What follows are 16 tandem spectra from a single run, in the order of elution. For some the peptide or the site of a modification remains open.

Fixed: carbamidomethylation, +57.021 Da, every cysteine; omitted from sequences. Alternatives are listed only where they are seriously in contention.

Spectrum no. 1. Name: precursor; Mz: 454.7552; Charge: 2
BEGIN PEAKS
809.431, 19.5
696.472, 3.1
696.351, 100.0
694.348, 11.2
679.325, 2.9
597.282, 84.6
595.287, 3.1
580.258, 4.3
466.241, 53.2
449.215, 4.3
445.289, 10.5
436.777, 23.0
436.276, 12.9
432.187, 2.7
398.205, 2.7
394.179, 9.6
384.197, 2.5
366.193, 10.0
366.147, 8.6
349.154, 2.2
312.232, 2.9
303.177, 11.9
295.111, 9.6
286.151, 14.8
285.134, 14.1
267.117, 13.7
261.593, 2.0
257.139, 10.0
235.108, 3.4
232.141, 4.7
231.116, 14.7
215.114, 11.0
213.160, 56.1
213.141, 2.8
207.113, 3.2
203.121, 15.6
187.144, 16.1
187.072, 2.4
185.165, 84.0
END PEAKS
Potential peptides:
* VLVMYAGR | 99%
Mods: none
Peak annotations: 232.14 [y2 +GR], 303.18 [y3 +A], 466.24 [y4 +Y], 597.28 [y5 +M], 696.35 [y6 +V], 809.43 [y7 +L], 213.16 [b2 +VL], 312.23 [b3 +V], 215.11 [y2-NH3], 286.15 [y3-NH3], 449.22 [y4-NH3], 580.26 [y5-NH3], 679.33 [y6-NH3], 185.17 [a2], 203.12 [internal VM-CO], 207.11 [internal YA-CO], 231.12 [internal VM], 235.11 [internal YA], 267.12 [internal MY-CO], 295.11 [internal MY], 366.15 [internal MYA], 394.18 [internal VMY]

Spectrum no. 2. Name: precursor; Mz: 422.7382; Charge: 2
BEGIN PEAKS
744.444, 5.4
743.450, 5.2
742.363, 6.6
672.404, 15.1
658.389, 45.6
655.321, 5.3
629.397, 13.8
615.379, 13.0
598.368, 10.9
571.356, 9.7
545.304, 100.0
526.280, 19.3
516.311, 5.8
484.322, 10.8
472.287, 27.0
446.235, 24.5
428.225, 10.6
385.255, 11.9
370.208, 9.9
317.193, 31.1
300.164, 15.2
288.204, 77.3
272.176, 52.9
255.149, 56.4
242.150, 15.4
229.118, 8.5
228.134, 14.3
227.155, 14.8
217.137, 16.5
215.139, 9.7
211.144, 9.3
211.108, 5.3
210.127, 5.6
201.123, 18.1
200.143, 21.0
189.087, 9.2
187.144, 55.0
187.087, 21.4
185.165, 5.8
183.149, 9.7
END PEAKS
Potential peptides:
* WIVEAAR | 99%
Mods: none
Peak annotations: 317.19 [y3 +AAR], 446.24 [y4 +E], 545.30 [y5 +V], 658.39 [y6 +I], 300.16 [y3-NH3], 428.23 [y4-H2O], 272.18 [a2]

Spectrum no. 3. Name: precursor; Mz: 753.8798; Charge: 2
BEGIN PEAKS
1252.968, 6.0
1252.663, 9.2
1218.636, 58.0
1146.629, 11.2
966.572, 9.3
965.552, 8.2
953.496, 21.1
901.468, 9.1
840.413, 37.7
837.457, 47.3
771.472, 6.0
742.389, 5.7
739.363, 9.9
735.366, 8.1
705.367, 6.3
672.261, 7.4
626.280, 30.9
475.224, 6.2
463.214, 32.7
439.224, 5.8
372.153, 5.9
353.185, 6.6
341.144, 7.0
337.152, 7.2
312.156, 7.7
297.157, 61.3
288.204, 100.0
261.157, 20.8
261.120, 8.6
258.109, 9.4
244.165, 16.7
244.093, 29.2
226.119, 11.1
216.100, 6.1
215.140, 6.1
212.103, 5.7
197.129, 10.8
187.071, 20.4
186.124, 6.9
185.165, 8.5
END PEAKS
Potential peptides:
* EGAPAQITLYSDNK | 99%
Mods: none
Peak annotations: 261.16 [y2 +NK], 463.21 [y4 +SD], 626.28 [y5 +Y], 739.36 [y6 +L], 840.41 [y7 +T], 953.50 [y8 +I], 187.07 [b2 +EG], 258.11 [b3 +A], 337.15 [b4-H2O], 226.12 [internal GAP], 297.16 [internal PAQ]

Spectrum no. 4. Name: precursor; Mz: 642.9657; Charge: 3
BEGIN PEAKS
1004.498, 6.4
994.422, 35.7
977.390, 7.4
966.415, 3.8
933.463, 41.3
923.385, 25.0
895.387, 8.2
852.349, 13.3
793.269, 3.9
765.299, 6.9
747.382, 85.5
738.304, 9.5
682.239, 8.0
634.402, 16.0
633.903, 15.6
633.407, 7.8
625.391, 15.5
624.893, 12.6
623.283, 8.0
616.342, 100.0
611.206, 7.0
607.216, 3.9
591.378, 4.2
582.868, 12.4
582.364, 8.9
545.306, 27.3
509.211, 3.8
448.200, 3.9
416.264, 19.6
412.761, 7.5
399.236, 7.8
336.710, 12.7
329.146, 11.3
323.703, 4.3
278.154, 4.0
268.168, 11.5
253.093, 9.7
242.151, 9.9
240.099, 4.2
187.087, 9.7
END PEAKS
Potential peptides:
* LQEDHDNAAWMAEQLR | 99%
Mods: none
Peak annotations: 416.26 [y3 +QLR], 545.31 [y4 +E], 616.34 [y5 +A], 747.38 [y6 +M], 933.46 [y7 +W], 1004.50 [y8 +A], 242.15 [b2 +LQ], 623.28 [b5 +EDH], 738.30 [b6 +D], 852.35 [b7 +N], 923.39 [b8 +A], 994.42 [b9 +A], 399.24 [y3-NH3], 977.39 [b9-NH3], 895.39 [a8], 253.09 [internal DH], 329.15 [internal AEQ]

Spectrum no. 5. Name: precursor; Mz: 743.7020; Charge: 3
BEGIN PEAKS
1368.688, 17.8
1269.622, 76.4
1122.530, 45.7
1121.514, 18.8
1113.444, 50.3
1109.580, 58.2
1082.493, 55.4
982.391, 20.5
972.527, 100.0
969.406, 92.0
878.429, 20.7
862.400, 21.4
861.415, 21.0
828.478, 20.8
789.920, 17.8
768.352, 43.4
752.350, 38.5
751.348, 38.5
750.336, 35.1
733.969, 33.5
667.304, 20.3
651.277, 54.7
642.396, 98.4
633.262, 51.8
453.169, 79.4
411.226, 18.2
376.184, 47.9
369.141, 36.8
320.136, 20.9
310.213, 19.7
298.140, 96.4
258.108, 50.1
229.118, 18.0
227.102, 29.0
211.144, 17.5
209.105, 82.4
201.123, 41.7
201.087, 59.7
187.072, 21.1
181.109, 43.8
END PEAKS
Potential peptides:
* HAEDPTPLVCHGSWPGVITR | 90%
Mods: only the fixed ones
Peak annotations: 642.40 [y6], 828.48 [y7 +W], 972.53 [y9 +GS], 1109.58 [y10 +H], 1269.62 [y11 +C], 1368.69 [y12 +V], 789.92 [y14²⁺ +PL], 209.11 [b2 +HA], 453.17 [b4 +ED], 651.28 [b6 +PT], 861.42 [b8 +PL], 320.14 [b3-H2O], 633.26 [b6-H2O], 862.40 [b16-H2O²⁺], 181.11 [a2], 201.09 [internal AE], 211.14 [internal PL], 310.21 [internal PLV]

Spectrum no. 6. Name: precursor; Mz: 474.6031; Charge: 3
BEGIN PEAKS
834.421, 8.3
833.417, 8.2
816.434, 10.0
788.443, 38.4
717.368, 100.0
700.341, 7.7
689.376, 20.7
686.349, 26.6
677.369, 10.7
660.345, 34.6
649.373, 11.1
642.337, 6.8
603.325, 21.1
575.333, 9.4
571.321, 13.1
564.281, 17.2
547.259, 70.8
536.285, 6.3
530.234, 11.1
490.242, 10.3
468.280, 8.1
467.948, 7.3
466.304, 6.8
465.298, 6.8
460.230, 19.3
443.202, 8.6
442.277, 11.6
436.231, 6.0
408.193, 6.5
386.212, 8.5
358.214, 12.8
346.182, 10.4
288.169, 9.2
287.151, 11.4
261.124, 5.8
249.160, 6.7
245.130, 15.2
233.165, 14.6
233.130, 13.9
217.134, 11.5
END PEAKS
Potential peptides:
* IKYPFLLSNGNR | 90%
Mods: none
Peak annotations: 346.18 [y3 +GNR], 460.23 [y4 +N], 547.26 [y5 +S], 660.35 [y6 +L], 649.37 [b5], 443.20 [y4-NH3], 530.23 [y5-NH3], 642.34 [y6-H2O], 358.21 [internal PFL], 408.19 [internal YPF], 536.29 [internal KYPF]

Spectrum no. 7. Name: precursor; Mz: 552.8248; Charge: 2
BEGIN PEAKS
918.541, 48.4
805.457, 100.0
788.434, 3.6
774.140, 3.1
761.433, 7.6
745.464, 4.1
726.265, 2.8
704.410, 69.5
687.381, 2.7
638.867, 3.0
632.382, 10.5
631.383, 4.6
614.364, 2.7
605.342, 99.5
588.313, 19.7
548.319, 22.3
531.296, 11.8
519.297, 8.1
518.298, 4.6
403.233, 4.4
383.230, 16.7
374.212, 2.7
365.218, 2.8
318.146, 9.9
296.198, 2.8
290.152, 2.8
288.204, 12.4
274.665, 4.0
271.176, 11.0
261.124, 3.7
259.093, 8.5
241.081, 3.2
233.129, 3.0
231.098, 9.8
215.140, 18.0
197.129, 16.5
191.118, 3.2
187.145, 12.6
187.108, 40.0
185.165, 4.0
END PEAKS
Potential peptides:
* SVITVGPYLR | 99%
Mods: none
Peak annotations: 288.20 [y2 +LR], 548.32 [y4 +PY], 605.34 [y5 +G], 704.41 [y6 +V], 805.46 [y7 +T], 403.23 [y7²⁺], 918.54 [y8 +I], 187.11 [b2 +SV], 271.18 [y2-NH3], 531.30 [y4-NH3], 588.31 [y5-NH3], 687.38 [y6-NH3], 788.43 [y7-NH3], 383.23 [b4-H2O], 187.15 [internal IT-CO], 197.13 [internal IT-H2O], 215.14 [internal IT], 233.13 [internal PY-CO], 261.12 [internal PY], 318.15 [internal GPY]

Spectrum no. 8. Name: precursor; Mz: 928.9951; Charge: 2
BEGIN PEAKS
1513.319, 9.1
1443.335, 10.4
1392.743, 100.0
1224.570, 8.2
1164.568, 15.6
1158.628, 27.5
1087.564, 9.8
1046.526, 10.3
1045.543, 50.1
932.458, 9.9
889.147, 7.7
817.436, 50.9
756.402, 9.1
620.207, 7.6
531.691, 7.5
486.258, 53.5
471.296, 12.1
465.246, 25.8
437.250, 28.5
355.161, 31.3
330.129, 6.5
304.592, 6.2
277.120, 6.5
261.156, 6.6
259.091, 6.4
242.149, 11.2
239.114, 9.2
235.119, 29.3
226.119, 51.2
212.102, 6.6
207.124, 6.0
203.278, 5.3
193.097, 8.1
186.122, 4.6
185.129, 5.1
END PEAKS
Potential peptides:
* VVEHPHILDIAQQAMR | 45%
* VVEHPHIIDIAQQAMR | 45%
Peak annotations for the first candidate: 817.44 [y7], 932.46 [y8 +D], 1045.54 [y9 +L], 1158.63 [y10 +I], 1392.74 [y12 +PH], 465.25 [b4], 756.40 [y13-H2O²⁺], 437.25 [a4], 185.13 [internal IA], 207.12 [internal HP-CO], 235.12 [internal HP]

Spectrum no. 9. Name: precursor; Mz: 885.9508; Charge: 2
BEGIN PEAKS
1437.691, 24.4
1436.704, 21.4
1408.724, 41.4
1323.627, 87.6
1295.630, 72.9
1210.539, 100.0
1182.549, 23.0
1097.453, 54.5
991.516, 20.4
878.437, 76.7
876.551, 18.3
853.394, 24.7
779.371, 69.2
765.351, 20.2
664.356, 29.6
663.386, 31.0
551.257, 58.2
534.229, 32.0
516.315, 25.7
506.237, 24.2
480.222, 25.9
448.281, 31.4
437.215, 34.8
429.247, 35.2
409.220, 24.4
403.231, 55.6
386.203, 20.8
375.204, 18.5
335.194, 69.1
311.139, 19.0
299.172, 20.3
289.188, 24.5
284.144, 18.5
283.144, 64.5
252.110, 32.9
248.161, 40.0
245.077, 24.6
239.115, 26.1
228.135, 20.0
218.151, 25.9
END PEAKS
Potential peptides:
* EDFAAYRDELIISTK | 99%
Mods: none
Peak annotations: 248.16 [y2 +TK], 335.19 [y3 +S], 448.28 [y4 +I], 245.08 [b2 +ED], 534.23 [b5 +FAA], 853.39 [b7 +YR], 1097.45 [b9 +DE], 1210.54 [b10 +L], 1323.63 [b11 +I], 1436.70 [b12 +I], 1182.55 [a10], 1295.63 [a11], 506.24 [internal AYRD]

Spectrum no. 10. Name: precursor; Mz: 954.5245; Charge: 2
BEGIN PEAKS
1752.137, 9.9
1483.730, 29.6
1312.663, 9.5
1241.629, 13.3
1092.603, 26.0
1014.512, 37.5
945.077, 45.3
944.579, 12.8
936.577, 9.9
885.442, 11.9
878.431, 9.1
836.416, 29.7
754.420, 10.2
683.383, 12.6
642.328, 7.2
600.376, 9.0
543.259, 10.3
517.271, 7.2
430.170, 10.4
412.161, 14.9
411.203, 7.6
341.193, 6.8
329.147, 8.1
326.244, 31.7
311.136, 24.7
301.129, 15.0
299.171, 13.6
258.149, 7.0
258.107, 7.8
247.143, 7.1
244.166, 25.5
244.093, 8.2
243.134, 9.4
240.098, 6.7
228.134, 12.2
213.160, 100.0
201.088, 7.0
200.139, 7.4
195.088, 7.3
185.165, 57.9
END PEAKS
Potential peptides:
* IVIVGGGAGGLEMATQLGHK | 90%
Mods: none
Peak annotations: 341.19 [y3 +GHK], 683.38 [y6 +TQL], 754.42 [y7 +A], 1014.51 [y9 +EM], 1241.63 [y12 +GGL], 1312.66 [y13 +A], 1483.73 [y16 +GGG], 213.16 [b2 +IV], 326.24 [b3 +I], 185.17 [a2], 195.09 [internal GH], 228.13 [internal GGL], 243.13 [internal LE], 299.17 [internal QLG]

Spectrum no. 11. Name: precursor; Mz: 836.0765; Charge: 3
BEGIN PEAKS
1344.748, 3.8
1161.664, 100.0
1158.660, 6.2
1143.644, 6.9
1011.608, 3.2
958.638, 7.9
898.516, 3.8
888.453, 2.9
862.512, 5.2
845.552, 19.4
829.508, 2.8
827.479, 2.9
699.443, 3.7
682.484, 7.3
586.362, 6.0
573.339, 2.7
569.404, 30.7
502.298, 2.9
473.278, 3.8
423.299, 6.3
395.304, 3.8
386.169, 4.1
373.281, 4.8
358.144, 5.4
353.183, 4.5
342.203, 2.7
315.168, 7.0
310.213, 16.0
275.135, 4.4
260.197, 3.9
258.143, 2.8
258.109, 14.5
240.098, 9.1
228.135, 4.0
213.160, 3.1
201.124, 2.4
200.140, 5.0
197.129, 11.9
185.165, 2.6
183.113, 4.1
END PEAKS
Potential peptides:
* QVM[Oxidation]QSWADAEWFLNRPALAEK | 90%
Mods: oxidation on M3
Peak annotations: 898.52 [y8], 1011.61 [y9 +L], 1158.66 [y10 +F], 1344.75 [y11 +W], 228.14 [b2 +QV], 258.14 [y2-H2O], 358.14 [b3-NH3], 200.14 [a2]

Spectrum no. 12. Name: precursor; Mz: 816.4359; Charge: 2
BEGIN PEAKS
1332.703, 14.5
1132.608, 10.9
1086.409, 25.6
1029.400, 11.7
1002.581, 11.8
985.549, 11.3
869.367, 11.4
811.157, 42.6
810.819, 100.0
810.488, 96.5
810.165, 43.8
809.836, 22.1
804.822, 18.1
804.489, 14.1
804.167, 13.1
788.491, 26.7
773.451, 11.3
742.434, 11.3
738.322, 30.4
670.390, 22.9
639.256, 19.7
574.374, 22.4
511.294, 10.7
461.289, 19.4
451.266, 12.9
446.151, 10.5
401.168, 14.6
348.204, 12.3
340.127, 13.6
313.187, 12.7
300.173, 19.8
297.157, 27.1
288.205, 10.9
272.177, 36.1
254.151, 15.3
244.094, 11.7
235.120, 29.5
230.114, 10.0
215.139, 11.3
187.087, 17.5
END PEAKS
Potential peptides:
* LWSDQDVTTAAALLK | 60%
Peak annotations: 788.49 [y8], 1002.58 [y10 +DV], 1332.70 [y13 +SDQ], 300.17 [b2 +LW], 985.55 [y10-NH3], 272.18 [a2]

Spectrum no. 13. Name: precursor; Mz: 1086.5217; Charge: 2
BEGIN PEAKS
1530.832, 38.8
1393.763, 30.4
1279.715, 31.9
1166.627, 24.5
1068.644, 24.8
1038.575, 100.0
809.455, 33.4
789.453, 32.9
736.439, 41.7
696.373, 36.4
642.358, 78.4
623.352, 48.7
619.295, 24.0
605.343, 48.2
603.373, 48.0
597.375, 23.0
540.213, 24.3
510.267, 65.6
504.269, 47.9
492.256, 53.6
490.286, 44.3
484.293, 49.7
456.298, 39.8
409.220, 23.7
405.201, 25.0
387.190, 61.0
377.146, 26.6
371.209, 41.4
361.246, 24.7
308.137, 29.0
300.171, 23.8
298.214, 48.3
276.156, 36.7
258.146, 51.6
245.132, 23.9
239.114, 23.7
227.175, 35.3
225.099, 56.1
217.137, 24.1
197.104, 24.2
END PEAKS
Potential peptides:
* ALSHTLLMFDNFYDVEEK | 90%
Mods: none
Peak annotations: 276.16 [y2 +EK], 405.20 [y3 +E], 504.27 [y4 +V], 619.30 [y5 +D], 409.22 [b4], 510.27 [b5 +T], 623.35 [b6 +L], 736.44 [b7 +L], 258.15 [y2-H2O], 387.19 [y3-H2O], 492.26 [b5-H2O], 605.34 [b6-H2O], 377.15 [internal FDN], 540.21 [internal DNFY]

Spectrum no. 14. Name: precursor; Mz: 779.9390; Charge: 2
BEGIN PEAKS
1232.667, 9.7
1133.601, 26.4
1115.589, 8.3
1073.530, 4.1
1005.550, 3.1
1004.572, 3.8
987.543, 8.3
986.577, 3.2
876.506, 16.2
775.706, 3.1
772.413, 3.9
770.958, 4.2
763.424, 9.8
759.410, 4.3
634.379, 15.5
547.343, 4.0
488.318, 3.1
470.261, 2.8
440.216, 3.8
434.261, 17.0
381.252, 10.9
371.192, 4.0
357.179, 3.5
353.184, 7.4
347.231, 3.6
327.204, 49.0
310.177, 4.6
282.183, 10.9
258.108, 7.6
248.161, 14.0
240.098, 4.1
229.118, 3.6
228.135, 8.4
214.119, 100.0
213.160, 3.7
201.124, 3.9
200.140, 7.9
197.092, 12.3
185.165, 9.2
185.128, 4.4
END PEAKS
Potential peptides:
* VNLVEQLESLSVTK | 99%
Mods: none
Peak annotations: 248.16 [y2 +TK], 347.23 [y3 +V], 434.26 [y4 +S], 547.34 [y5 +L], 634.38 [y6 +S], 763.42 [y7 +E], 876.51 [y8 +L], 1004.57 [y9 +Q], 1133.60 [y10 +E], 1232.67 [y11 +V], 214.12 [b2 +VN], 327.20 [b3 +L], 987.54 [y9-NH3], 1115.59 [y10-H2O], 197.09 [b2-NH3], 310.18 [b3-NH3], 185.17 [internal LV-CO], 200.14 [internal NL-CO], 201.12 [internal SL], 213.16 [internal LV], 228.14 [internal NL], 229.12 [internal VE], 240.10 [internal EQ-H2O], 258.11 [internal EQ], 353.18 [internal EQL-H2O], 357.18 [internal VEQ], 371.19 [internal EQL], 470.26 [internal LVEQ]

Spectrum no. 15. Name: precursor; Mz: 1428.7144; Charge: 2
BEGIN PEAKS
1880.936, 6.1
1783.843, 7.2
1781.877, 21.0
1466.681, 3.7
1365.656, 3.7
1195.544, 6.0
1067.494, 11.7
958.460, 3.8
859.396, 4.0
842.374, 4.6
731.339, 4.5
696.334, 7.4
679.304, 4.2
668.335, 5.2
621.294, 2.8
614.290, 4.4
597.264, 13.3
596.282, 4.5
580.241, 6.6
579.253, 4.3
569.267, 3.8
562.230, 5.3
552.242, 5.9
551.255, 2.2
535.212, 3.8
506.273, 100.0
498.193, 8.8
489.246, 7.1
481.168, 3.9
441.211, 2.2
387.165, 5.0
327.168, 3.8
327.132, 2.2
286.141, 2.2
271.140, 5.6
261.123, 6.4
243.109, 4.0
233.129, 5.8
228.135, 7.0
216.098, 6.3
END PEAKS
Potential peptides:
* VQNTNGVYVVPAFTGLGAPYWDPYAR via the M+1 peak | 90%
Mods: none
Peak annotations: 506.27 [y4], 621.29 [y5 +D], 1067.49 [y8 +PYW], 1195.54 [y10 +GA], 1365.66 [y12 +GL], 1466.68 [y13 +T], 1781.88 [y16 +PAF], 1880.94 [y17 +V], 228.14 [b2 +VQ], 614.29 [b6], 489.25 [y4-NH3], 596.28 [b6-H2O], 597.26 [b6-NH3], 696.33 [b7-NH3], 859.40 [b8-NH3], 958.46 [b9-NH3], 216.10 [internal NT], 233.13 [internal PY-CO], 243.11 [internal QN], 261.12 [internal PY], 271.14 [internal NGV], 387.17 [internal NTNG], 562.23 [internal PYWD]

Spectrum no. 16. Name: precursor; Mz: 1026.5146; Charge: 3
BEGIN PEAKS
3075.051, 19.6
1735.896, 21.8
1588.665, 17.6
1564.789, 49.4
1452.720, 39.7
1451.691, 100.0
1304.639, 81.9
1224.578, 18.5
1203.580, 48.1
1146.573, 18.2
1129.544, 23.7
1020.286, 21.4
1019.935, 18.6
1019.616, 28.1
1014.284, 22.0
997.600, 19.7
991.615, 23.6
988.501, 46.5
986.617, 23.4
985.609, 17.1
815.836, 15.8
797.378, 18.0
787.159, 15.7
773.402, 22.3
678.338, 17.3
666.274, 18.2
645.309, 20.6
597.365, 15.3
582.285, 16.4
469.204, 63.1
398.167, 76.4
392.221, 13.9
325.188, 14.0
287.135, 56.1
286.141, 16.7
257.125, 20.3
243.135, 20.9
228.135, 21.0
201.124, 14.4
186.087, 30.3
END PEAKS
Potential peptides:
* ETGQALSALEDLDGLLFTGSANTGYQLHR | 90%
Mods: none
Peak annotations: 773.40 [y6], 988.50 [y8 +NT], 1146.57 [y10 +SA], 1203.58 [y11 +G], 1304.64 [y12 +T], 1451.69 [y13 +F], 1564.79 [y14 +L], 1129.54 [y10-NH3], 398.17 [b4-H2O], 469.20 [b5-H2O], 582.29 [b6-H2O], 186.09 [internal GQ], 201.12 [internal LS], 243.14 [internal LE], 257.13 [internal GQA], 286.14 [internal LDG], 287.14 [internal TGQ]

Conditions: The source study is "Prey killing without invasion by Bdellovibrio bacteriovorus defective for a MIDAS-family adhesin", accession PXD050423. Proteomics of empty E. coli prey bdelloplasts left after predation by a Bdellovibrio bacteriovorus mutant lacking the MIDAS adhesin gene bd0875. The aim was to show that predator proteins secreted during failed invasion remain in the dead prey. A single enriched sample was analysed. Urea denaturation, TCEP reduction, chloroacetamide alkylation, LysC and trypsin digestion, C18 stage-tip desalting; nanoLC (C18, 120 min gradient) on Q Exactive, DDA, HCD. Conditions of this sample: organism: Escherichia coli prey with Bdellovibrio bacteriovorus predator; strain: B. bacteriovorus HD100 Δbd0875 on E. coli S17-1; material: empty bdelloplasts enriched by Percoll gradient; genotype: predator deletion of bd0875 (MIDAS adhesin). Proteins were digested with trypsin. Spectra were acquired by HCD fragmentation; the instrument was Q Exactive.